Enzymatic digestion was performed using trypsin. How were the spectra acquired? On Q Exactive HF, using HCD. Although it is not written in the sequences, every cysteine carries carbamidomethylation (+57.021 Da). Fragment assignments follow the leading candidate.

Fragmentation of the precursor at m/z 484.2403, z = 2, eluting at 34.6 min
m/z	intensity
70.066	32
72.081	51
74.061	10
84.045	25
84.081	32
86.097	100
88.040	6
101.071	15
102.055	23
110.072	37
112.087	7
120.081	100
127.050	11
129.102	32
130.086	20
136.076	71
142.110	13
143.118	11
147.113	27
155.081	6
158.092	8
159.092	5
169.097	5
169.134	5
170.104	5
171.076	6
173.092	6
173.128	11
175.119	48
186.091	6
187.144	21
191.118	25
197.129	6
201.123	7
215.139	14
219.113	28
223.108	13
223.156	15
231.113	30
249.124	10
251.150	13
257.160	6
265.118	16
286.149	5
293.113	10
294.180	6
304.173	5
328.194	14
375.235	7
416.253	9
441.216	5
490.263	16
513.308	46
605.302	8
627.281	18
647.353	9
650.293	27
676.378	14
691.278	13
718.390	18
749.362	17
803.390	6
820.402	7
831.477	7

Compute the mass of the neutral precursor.
Computed: 966.466 Da. Method: (m/z − 1.00728) × 2.

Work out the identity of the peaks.
| m/z | ion |
|---|---|
| 175.12 | y1+ +R |
| 490.26 | y4+ +TVD |
| 650.29 | y5+ +C |
| 749.36 | y6+ +V |
| 820.40 | y7+ +A |
| 219.11 | b2+ +FA |
| 158.09 | y1-NH3+ |
| 191.12 | a2+ |
| 72.08 | immonium V |
| 74.06 | immonium T |
| 88.04 | immonium D |
| 112.09 | immonium R-NH3 |
| 120.08 | immonium F |

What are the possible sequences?
1) FAVCTVDR (confidence 0.90)

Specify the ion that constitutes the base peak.
You are looking at immonium F at m/z 120.081, which corresponds to the immonium ion of phenylalanine.

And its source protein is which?
Intraflagellar transport protein 172 homolog (IFT172, Q9UG01), residues 31 to 38.

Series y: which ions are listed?
y1, y4, y5, y6 and y7.